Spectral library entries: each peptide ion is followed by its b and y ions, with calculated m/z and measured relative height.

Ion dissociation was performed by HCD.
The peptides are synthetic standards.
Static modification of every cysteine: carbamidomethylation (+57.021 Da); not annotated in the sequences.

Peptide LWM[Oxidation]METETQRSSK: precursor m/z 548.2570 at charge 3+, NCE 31
147.1128, 26 y1 | 300.1707, 20 b2 | 468.7409, 10 y8++ | 533.2622, 10 y9++ | 598.7824, 29 y10++ | 672.3001, 100 y11++ | 706.3842, 22 y6 | 765.3398, 40 y12++ |
835.4268, 11 y7 | 936.4745, 13 y8 | 1065.5171, 12 y9

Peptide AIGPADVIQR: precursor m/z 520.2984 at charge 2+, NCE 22
175.1190, 2 y1 | 185.1284, 16 b2 | 242.1499, 5 b3 | 303.1775, 2 y2 | 339.2027, 1 b4 | 351.2007, 1 y6++ | 399.7271, 23 y7++ | 410.2398, 1 b5 |
416.2616, 4 y3 | 428.2378, 100 y8++ | 484.7798, 5 y9++ | 515.3300, 3 y4 | 525.2667, 1 b6 | 624.3351, 1 b7 | 630.3569, 4 y5 | 701.3940, 3 y6 |
737.4192, 1 b8 | 798.4468, 7 y7 | 855.4683, 38 y8 | 865.4778, 1 b9

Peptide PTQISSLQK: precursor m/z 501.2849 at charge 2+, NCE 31
147.1128, 77 y1 | 199.1077, 78 b2 | 275.1714, 21 y2 | 327.1663, 47 b3 | 440.2504, 20 b4 | 452.7585, 8 y8++ | 475.2875, 19 y4 | 562.3195, 86 y5 |
614.3144, 21 b6 | 675.4036, 83 y6 | 803.4622, 100 y7 | 904.5098, 98 y8

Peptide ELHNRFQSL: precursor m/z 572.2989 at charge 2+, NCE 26
110.0706, 7 immonium H | 132.1019, 2 y1 | 219.1339, 14 y2 | 243.1339, 4 b2 | 347.1925, 3 y3 | 380.1928, 17 b3 | 399.2063, 1 b6++ | 451.2356, 100 y7++ |
463.2356, 36 b7++ | 506.7516, 31 b8++ | 507.7776, 17 y8++ | 650.3621, 12 y5 | 764.4050, 38 y6 | 797.4053, 7 b6 | 901.4639, 20 y7 | 925.4639, 10 b7 |
1012.4959, 1 b8

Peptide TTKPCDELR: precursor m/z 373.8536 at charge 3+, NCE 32
144.6051, 1 y2++ | 175.1190, 20 y1 | 203.1026, 2 b2 | 209.1264, 1 y3++ | 288.2030, 37 y2 | 346.6552, 1 y5++ | 395.1816, 48 y6++ | 417.2456, 22 y3 |
459.2291, 11 y7++ | 509.7529, 1 y8++ | 532.2725, 17 y4 | 692.3032, 28 y5 | 703.3079, 1 b6 | 789.3560, 100 y6 | 917.4509, 1 y7

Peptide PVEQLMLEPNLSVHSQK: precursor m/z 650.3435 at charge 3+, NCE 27
147.1128, 12 y1 | 197.1284, 19 b2 | 326.1711, 13 b3 | 343.1850, 4 y6++ | 362.2034, 9 y3 | 399.7271, 3 y7++ | 454.2296, 14 b4 | 456.7485, 3 y8++ |
499.2623, 12 y4 | 505.2749, 100 y9++ | 567.3137, 29 b5 | 598.3307, 11 y5 | 626.3383, 7 y11++ | 685.3628, 34 y6 | 691.8585, 11 y12++ | 698.3542, 37 b6 |
748.4005, 9 y13++ | 794.4136, 6 b14++ | 798.4468, 12 y7 | 811.4382, 25 b7 | 812.4298, 10 y14++ | 876.9511, 16 y15++ | 912.4897, 9 y8 | 926.4853, 5 y16++ |
940.4808, 23 b8 | 1009.5425, 56 y9 | 1138.5851, 6 y10 | 1151.5765, 5 b10

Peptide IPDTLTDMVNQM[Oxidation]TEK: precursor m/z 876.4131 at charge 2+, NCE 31
147.1128, 27 y1 | 211.1441, 11 b2 | 326.1711, 20 b3 | 377.2031, 22 y3 | 427.2187, 60 b4 | 540.3028, 18 b5 | 756.3774, 18 b7 | 766.3400, 51 y6 |
819.8711, 67 y14++ | 865.4084, 29 y7 | 996.4489, 33 y8 | 1111.4758, 57 y9 | 1212.5236, 100 y10 | 1325.6075, 23 y11 | 1541.6821, 22 y13

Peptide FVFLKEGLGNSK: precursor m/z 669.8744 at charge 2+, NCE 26
147.1128, 5 y1 | 234.1448, 7 y2 | 247.1441, 40 b2 | 348.1878, 3 y3 | 394.2125, 35 b3 | 405.2092, 10 y4 | 416.7298, 7 y8++ | 473.2718, 6 y9++ |
507.2966, 8 b4 | 518.2933, 4 y5 | 546.8060, 100 y10++ | 575.3148, 22 y6 | 596.3402, 19 y11++ | 635.3915, 3 b5 | 704.3574, 39 y7 | 764.4341, 9 b6 |
821.4556, 1 b7 | 832.4523, 46 y8 | 934.5397, 5 b8 | 945.5364, 27 y9 | 991.5612, 1 b9 | 1092.6047, 51 y10 | 1105.6040, 2 b10 | 1191.6732, 1 y11 |
1192.6361, 3 b11

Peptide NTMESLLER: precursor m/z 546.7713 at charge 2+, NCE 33
175.1190, 30 y1 | 216.0979, 26 b2 | 304.1616, 11 y2 | 347.1384, 4 b3 | 417.2456, 18 y3 | 530.3297, 11 y4 | 617.3617, 64 y5 | 746.4043, 92 y6 |
877.4448, 100 y7 | 978.4924, 5 y8

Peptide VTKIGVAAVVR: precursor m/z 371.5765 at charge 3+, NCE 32
175.1190, 95 y1 | 187.1315, 4 y3++ | 201.1234, 15 b2 | 274.1874, 58 y2 | 335.2183, 2 b7++ | 373.2558, 70 y3 | 442.3024, 4 b4 | 444.2929, 95 y4 |
456.8031, 8 y9++ | 499.3239, 17 b5 | 515.3300, 79 y5 | 598.3923, 4 b6 | 614.3984, 10 y6 | 669.4294, 3 b7 | 671.4199, 100 y7 | 784.5040, 82 y8

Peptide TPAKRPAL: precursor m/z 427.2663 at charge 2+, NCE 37
132.1019, 3 y1 | 199.1077, 7 b2 | 270.1448, 2 b3 | 300.1918, 7 y3 | 328.2161, 4 y6++ | 361.7190, 2 b7++ | 376.7425, 50 y7++ | 456.2929, 12 y4 |
584.3879, 45 y5 | 655.4250, 100 y6 | 752.4777, 20 y7

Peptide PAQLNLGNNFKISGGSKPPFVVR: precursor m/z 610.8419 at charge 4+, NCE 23
169.0972, 21 b2 | 175.1190, 6 y1 | 297.1557, 32 b3 | 309.1921, 3 y5++ | 357.7185, 100 y6++ | 410.2398, 13 b4 | 522.3035, 7 y10++ | 524.2827, 10 b5 |
565.8195, 15 y11++ | 576.3127, 8 b17+++ | 599.3224, 11 b11++ | 602.0003, 34 y17+++ | 608.6636, 24 b18+++ | 617.3770, 17 y5 | 622.3615, 21 y12++ | 639.6950, 19 y18+++ |
677.7094, 31 y19+++ | 686.4090, 9 y13++ | 714.4297, 35 y6 | 715.4040, 54 y20+++ | 756.4019, 10 b15++ | 758.0902, 46 y21+++ | 781.7692, 19 y22+++ | 799.9179, 9 b16++ |
863.9654, 23 b17++